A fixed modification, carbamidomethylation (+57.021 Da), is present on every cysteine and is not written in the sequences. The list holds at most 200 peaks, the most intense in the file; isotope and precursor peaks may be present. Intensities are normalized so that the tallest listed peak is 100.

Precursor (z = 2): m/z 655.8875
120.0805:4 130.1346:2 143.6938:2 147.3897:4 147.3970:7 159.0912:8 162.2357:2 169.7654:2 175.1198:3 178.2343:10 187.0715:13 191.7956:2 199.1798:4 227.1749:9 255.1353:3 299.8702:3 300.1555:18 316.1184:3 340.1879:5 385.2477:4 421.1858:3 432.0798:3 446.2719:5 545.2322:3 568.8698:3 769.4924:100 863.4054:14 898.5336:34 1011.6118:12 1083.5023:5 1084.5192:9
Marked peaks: y1 at 175.1198, y4 at 446.2719, y7 at 769.4924, y7++ at 385.2477, y8 at 898.5336, y9 at 1011.6118, b2 at 187.0715, b3 at 300.1555, int. LI-CO at 199.1798, int. LI at 227.1749, int. IEP at 340.1879
Possible sequences:
1. GELIEPIIATVR, 50%
2. GELLEPIIATVR, 50%
These differ only by I and L, which have the same mass.
Neutral mass: 1309.760 Da

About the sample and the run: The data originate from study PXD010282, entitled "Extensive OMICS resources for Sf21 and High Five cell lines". Species in the dataset: Spodoptera frugiperda and Trichoplusia ni. Sample conditions: strain: High Five; material: cells; extract: tryptic peptides, high pH reversed-phase prefractionated; method: MaxQuant Andromeda peak list, HCD FTMS. Peptides were produced with trypsin as the protease. Note that fragments of known charge are reported as if singly charged.